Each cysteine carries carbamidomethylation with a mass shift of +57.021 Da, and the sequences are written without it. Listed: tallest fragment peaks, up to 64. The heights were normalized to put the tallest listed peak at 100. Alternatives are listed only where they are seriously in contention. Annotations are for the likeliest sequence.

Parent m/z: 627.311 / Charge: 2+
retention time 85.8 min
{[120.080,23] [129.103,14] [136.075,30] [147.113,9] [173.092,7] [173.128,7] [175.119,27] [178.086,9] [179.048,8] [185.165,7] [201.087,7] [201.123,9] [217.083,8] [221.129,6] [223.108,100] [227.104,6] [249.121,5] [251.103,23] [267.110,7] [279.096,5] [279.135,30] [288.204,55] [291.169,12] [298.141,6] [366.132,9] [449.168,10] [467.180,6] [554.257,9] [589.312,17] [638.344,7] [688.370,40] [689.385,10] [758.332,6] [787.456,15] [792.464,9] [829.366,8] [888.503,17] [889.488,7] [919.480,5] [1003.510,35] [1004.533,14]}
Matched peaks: immonium Y at 136.075, internal TV-28 at 173.128, y1 at 175.119, internal TV at 201.123, internal DT at 217.083, a2 at 223.108, b2 at 251.103, y2 at 288.204, b3 at 366.132, b4-18 at 449.168, b4 at 467.180, y4 at 589.312, y5 at 688.370, y6 at 787.456, y7 at 888.503, y8 at 1003.510
Putative peptide: SYDTVVWDLR [0.99]
Modified residues: none | Elemental formula: C57H84N14O18 | Matched intensity: 63% | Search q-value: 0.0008 | Precursor neutral mass: 1252.607 Da | Residues whose order the peaks leave open: S1-Y2, W7-D8

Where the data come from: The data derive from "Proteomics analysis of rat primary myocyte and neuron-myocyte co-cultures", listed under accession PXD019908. The specimen is from Rattus norvegicus. Cell lysates run briefly into SDS-PAGE, in-gel reduction, alkylation and trypsin digestion; nanoLC on 50 cm C18 column with 2 h gradient, Q Exactive label-free DDA. Experimental condition: material: neonatal cardiomyocyte and sympathetic neuron co-culture cells; treatment: co-culture with sympathetic stellate neurons. Digestion: trypsin. The instrument in this experiment was Q Exactive.